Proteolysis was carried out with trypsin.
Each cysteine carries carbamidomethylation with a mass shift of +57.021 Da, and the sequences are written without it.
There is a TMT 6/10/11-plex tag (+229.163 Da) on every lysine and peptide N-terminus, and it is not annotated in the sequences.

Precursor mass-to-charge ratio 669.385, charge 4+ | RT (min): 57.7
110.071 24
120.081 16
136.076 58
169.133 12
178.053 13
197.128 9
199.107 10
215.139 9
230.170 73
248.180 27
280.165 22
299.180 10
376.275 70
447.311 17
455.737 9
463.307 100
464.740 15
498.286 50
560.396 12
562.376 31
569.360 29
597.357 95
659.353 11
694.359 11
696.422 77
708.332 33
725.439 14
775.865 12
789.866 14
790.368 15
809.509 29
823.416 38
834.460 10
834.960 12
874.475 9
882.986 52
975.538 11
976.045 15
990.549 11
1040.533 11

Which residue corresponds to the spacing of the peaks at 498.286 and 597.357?
For a gap of 99.071, the match is valine (V), with residue mass 99.068.

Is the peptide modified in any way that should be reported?
Nope.

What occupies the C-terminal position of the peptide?
Lysine, K.

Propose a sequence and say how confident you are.
1) PGNVVLTPTILRDSQEYVSK, 0.99

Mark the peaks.
463.307 y2+, 597.357 b4+, 696.422 b5+, 230.170 whole tag, 376.275 y1+, 136.076 imm Y, 882.986 y13++, 498.286 b3+, 562.376 y3+, 809.509 b6+, 569.360 a4+, 976.045 b16++ isotope, 725.439 y4+, 834.960 y12++ isotope, 975.538 b16++, 199.107 int(TP), 834.460 y12++, 215.139 int(LT), 874.475 y13-NH3++, 197.128 int(LT-H2O)

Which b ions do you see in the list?
b3, b4, b5, b6 and b16.

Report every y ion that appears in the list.
y1, y2, y3, y4, y12 and y13.

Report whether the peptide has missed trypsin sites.
The chain stayed uncut after R12, which makes 1.